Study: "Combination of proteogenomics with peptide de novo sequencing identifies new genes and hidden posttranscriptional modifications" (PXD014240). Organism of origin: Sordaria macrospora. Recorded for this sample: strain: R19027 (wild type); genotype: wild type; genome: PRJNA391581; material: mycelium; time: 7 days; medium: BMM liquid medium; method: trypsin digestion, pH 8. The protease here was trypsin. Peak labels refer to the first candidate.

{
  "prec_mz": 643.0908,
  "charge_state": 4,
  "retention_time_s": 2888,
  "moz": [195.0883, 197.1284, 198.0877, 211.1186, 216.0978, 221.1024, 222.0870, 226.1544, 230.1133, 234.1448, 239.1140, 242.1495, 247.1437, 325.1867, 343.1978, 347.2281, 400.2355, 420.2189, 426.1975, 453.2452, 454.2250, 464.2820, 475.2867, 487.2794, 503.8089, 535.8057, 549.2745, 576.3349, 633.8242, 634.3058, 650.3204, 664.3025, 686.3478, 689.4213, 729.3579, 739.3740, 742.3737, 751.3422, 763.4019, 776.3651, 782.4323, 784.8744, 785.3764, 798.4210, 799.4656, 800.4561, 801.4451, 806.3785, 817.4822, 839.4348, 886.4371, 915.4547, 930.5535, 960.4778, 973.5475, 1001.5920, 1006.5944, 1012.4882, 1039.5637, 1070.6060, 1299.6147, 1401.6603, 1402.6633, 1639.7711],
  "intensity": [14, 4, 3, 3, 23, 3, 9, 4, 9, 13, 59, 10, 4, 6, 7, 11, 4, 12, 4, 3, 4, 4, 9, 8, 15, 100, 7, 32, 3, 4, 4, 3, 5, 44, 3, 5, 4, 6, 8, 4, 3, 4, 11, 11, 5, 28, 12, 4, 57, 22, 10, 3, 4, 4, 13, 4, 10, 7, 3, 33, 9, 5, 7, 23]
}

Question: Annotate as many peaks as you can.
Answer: 234.14: y2+; 347.23: y3+; 475.29: y4+; 576.33: y5+; 689.42: y6+; 817.48: y7+; 930.55: y8+; 1001.59: y9+; 239.11: b2+; 549.27: b5+; 664.30: b6+; 633.82: b11++; 784.87: b14++; 1639.77: b15+; 799.47: y7-H2O+; 800.46: y7-NH3+; 400.24: y7-H2O++; 221.10: b2-H2O+; 776.37: b14-NH3++; 211.12: a2+; 230.11: int TQ; 242.15: int IQ; 247.14: int VF; 343.20: int VDK; 426.20: int PNVD

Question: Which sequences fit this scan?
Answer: THPNVDKNVFNSSQAIQLTQISK
Chance of being right: 0.99
Likely also present: AGSTSPKPSFEPYDVAFK [z=3] - 216.10: b3+; 464.28: y4+; 742.37: y6+; 960.48: b10+; 1299.61: y11+